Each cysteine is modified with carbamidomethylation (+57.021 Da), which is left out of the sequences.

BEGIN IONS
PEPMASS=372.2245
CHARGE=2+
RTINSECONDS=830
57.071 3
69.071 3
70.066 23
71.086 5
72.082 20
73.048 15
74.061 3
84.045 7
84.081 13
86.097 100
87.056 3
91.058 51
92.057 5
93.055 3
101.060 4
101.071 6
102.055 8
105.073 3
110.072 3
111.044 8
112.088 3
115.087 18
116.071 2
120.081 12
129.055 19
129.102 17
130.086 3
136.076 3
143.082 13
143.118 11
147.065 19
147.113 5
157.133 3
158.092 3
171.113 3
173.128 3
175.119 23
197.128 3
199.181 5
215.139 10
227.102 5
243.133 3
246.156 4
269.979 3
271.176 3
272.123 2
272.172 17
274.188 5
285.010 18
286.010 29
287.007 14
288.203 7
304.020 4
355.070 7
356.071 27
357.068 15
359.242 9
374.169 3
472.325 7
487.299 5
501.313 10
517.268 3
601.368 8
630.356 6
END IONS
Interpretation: AAEILAR [fair, 65%]; else anything else [speculative, 35%]
Neutral mass: 742.434 Da
Peaks accounted for:
| m/z | ion |
|---|---|
| 175.12 | y1 +R |
| 246.16 | y2 +A |
| 359.24 | y3 +L |
| 472.33 | y4 +I |
| 601.37 | y5 +E |
| 143.08 | b2 +AA |
| 272.12 | b3 +E |
| 158.09 | y1-NH3 |
| 115.09 | a2 |
| 84.05 | immonium E-H2O |
| 86.10 | immonium L/I |
| 102.06 | immonium E |
| 112.09 | immonium R-NH3 |

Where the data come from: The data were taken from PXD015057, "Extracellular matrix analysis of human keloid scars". Sample organism: Homo sapiens. Conditions of this sample: material: dermis (de-epithelialized skin); extract: 0.5 M sodium chloride (loosely bound ECM fraction). Peptides were produced with trypsin as the protease. Mass spectrometer: Q Exactive.